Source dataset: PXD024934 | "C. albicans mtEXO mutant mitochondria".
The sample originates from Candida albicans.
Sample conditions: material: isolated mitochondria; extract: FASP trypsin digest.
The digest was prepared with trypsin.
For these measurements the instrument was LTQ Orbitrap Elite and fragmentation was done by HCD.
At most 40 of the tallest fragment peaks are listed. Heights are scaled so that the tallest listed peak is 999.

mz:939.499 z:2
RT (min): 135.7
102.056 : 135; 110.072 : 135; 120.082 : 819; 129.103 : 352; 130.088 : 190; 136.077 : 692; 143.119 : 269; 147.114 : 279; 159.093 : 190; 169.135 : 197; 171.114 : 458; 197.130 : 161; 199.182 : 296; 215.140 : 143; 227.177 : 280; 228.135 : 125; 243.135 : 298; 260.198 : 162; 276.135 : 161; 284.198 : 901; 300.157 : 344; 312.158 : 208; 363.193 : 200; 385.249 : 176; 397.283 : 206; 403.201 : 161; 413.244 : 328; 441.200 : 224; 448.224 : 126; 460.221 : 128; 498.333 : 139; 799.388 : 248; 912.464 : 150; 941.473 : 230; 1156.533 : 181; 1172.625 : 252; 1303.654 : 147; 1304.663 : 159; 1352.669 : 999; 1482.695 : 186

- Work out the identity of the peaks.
  y12 = 1352.669, b3 = 284.198, immonium Y = 136.077, b2 = 171.114, y1-H2O = 129.103, int LE = 243.135, int II-CO = 199.182, int II = 227.177, y1 = 147.114, a2 = 143.119, y7 = 799.388, int EPVD = 441.200, int PVD = 312.158, b4 = 397.283, y3 = 363.193, int PV-CO = 169.135, y1-NH3 = 130.088, y10 = 1156.533, int PV = 197.130, y8 = 912.464, int LE-CO = 215.140, immonium E = 102.056, y8-NH3(2+) = 448.224

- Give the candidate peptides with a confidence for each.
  {"GIILEPVDEISSYVSEK": "99%"}